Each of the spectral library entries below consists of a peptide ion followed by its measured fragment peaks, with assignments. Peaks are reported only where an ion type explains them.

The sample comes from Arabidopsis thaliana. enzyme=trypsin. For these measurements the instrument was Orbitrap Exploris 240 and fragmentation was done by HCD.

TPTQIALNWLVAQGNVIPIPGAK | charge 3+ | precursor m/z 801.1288
129.103 45 <y1-H2O> | 130.087 33 <y1-NH3> | 147.113 59 <y1> | 155.082 51 <int. PG> | 159.092 670 <immonium W> | 171.114 79 <a2> |
172.072 38 <int. GN> | 183.150 115 <int. IP-CO> | 185.166 42 <int. LV-CO> | 186.088 49 <int. QG> | 199.109 35 <b2> | 200.104 115 <int. AQ> |
211.145 65 <int. IP> | 213.161 31 <int. LV> | 218.151 30 <y2> | 226.120 84 <int. PGA> | 228.136 30 <int. LN> | 230.115 27 <int. TQ> |
257.125 41 <int. AQG> | 271.142 65 <int. GNV> | 275.174 46 <y3> | 299.174 43 <int. ALN> | 300.131 33 <int. QGN> | 327.168 51 <int. PTQ> |
372.225 1000 <y4> | 399.198 30 <int. QGNV> | 428.216 49 <b4> | 440.251 33 <int. PTQI> | 541.300 87 <b5> | 582.363 549 <y6> |
612.339 64 <b6> | 624.372 37 <int. PTQIAL> | 695.447 224 <y7> | 794.515 56 <y8> | 821.454 51 <b8-H2O> | 839.467 292 <b8> |
908.567 67 <y9> | 965.583 238 <y10> | 1007.540 41 <b9-H2O> | 1008.521 108 <b9-NH3> | 1025.547 286 <b9> | 1093.638 72 <y11> |
1121.601 82 <b10-NH3> | 1138.630 109 <b10> | 1164.677 118 <y12> | 1237.699 46 <b11> | 1263.752 65 <y13>
Match confidence: 98%

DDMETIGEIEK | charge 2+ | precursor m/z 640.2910
129.103 722 <y1-H2O> | 130.087 329 <y1-NH3> | 147.113 699 <y1> | 203.066 344 <a2> | 231.062 732 <b2> | 258.145 140 <y2-H2O> |
276.157 195 <y2> | 300.157 204 <int. IGE> | 362.100 162 <b3> | 386.215 243 <y7-H2O++> | 389.241 309 <y3> | 575.305 775 <y5> |
688.392 397 <y6> | 789.439 1000 <y7> | 900.468 212 <y8-H2O> | 918.479 609 <y8> | 1049.519 203 <y9>
Match confidence: 99%

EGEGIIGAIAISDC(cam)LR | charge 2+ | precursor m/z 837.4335
133.044 94 <immonium C(cam)> | 159.077 98 <a2> | 175.119 310 <y1> | 187.073 240 <b2> | 298.105 98 <b3-H2O> | 300.157 123 <int. EGI> |
355.126 212 <b4-H2O> | 448.232 96 <y3> | 458.222 258 <a5> | 468.211 199 <b5-H2O> | 486.221 181 <b5> | 563.266 93 <y4> |
650.292 169 <y5> | 709.345 122 <b8-H2O> | 763.375 164 <y6> | 834.417 506 <y7> | 911.501 166 <b10> | 947.500 351 <y8> |
1018.535 184 <y9> | 1075.558 1000 <y10> | 1188.646 636 <y11>
Match confidence: 99%

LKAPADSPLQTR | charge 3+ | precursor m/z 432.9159
112.088 112 <immonium R-NH3> | 148.111 113 <b3-H2O++> | 175.121 1000 <y1> | 242.187 148 <b2> | 276.167 298 <y2> | 307.686 620 <y5++> |
386.217 168 <y3-H2O> | 387.201 132 <y3-NH3> | 404.226 814 <y3> | 517.308 465 <y4> | 614.368 400 <y5> | 683.374 153 <b7> |
701.395 104 <y6>
Match confidence: 99%

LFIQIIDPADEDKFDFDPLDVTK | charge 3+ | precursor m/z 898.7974
120.081 623 <immonium F> | 129.103 162 <y1-H2O> | 130.087 50 <y1-NH3> | 147.113 72 <y1> | 199.181 114 <int. II-CO> | 201.125 46 <int. VT> |
211.146 34 <int. PL> | 214.156 60 <int. IQ-CO> | 227.177 64 <int. II> | 229.120 41 <int. ID> | 233.166 708 <a2> | 242.151 216 <int. IQ> |
248.162 77 <y2> | 261.161 1000 <b2> | 284.127 43 <int. DPA> | 326.173 76 <int. IDP> | 329.224 53 <y3-H2O> | 347.228 42 <y3> |
355.237 68 <int. IQI> | 374.246 207 <b3> | 389.220 43 <int. FIQ> | 462.257 40 <y4> | 485.274 47 <b4-NH3> | 488.204 31 <int. DEDK> |
502.304 92 <b4> | 528.194 37 <int. PADED> | 598.362 37 <b5-NH3> | 615.385 45 <b5> | 672.398 244 <y6> | 926.437 410 <y16++> |
934.484 35 <y8> | 983.954 97 <y17++> | 1040.493 103 <y18++> | 1049.510 53 <y9> | 1097.038 74 <y19++> | 1152.565 74 <y20-NH3++> |
1196.592 61 <y10>
Match confidence: 99%